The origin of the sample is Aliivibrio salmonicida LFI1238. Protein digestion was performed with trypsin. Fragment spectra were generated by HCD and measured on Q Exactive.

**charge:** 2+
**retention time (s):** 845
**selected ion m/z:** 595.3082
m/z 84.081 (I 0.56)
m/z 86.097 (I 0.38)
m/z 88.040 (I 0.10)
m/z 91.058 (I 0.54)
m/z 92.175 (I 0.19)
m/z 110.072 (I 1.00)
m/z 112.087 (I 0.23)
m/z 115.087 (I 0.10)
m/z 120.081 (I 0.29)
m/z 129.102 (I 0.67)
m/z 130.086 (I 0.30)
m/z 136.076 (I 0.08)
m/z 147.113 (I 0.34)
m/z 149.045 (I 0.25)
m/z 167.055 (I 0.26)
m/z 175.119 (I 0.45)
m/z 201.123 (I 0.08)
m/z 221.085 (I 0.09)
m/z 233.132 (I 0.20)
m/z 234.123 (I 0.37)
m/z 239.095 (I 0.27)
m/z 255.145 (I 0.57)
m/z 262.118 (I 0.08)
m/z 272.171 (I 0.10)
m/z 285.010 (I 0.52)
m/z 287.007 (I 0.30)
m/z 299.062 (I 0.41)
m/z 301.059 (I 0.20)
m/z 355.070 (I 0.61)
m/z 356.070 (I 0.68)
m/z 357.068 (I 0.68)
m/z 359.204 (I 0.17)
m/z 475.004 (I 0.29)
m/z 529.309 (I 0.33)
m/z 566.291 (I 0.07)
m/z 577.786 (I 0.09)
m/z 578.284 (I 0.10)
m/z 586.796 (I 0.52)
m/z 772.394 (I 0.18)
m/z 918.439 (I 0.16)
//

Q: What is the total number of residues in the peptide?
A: Number of residues: 10.

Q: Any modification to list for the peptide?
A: No modification to report.

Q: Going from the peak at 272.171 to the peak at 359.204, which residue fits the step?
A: Between the peaks lies a gap of 87.033, matching serine (S), for which the residue mass is 87.032.

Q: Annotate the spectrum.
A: 255.145 y2-NH3+; 586.796 p-NH3++; 175.119 y1+; 86.097 imm. L/I; 234.123 a2+; 529.309 y5+; 120.081 imm. F; 112.087 imm. R-NH3; 772.394 y7+; 359.204 y3+; 918.439 b8+; 272.171 y2+; 262.118 b2+

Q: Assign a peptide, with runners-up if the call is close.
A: NFRNEGLSPR, 99%